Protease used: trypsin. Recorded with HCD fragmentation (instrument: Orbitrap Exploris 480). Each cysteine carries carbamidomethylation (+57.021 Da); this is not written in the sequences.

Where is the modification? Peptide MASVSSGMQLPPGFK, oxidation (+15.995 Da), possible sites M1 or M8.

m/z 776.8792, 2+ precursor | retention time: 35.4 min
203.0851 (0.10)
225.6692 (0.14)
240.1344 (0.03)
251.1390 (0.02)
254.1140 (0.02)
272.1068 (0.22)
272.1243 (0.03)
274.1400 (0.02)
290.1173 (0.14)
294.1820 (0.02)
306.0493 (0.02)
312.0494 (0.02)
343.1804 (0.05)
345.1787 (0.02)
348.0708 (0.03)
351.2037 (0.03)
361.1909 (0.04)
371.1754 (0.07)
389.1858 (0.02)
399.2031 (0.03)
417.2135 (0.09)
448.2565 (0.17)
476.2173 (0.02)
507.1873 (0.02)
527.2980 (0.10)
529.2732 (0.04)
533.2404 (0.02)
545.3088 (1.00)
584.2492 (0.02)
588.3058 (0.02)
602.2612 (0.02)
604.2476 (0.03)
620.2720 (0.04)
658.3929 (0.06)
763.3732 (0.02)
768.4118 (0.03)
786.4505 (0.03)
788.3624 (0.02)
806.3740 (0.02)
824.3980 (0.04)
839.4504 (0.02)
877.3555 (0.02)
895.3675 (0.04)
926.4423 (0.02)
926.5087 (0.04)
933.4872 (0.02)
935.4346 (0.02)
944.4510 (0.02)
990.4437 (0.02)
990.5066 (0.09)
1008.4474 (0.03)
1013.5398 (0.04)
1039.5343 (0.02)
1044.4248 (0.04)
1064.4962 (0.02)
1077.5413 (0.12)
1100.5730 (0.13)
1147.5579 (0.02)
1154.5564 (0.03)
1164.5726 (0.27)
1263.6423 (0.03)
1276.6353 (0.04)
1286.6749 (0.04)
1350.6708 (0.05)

A modification at M8 accounts for b3 at 290.1173, y10 at 1077.5413 and y11 at 1164.5726, whereas one at M1 does not. With the modification at M8, the peptide reads MASVSSGM[+15.9949]QLPPGFK.

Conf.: 0.99
Interpreted peaks: 545.31 (y5), 1164.57 (y11), 272.11 (b3-H2O), 448.26 (y4), 290.12 (b3), 1100.57 (y11-CH4SO), 1077.54 (y10), 203.09 (b2), 990.51 (y9), 371.18 (b4-H2O), 658.39 (y6), 1350.67 (y13), 1013.54 (y10-CH4SO), 926.51 (y9-CH4SO), 361.19 (a4), 895.37 (b9), 1286.67 (y13-CH4SO), 620.27 (b7), 351.20 (y3), 1008.45 (b10), 1263.64 (y12), 399.20 (int(PPGF)), 786.45 (y7), 294.18 (y2), 602.26 (b7-H2O), 274.14 (int(SVS)), 933.49 (y8), 345.18 (int(ASVS)), 476.22 (b5), 990.44 (b10-H2O), 389.19 (b4), 877.36 (b9-H2O), 944.45 (b10-CH4SO)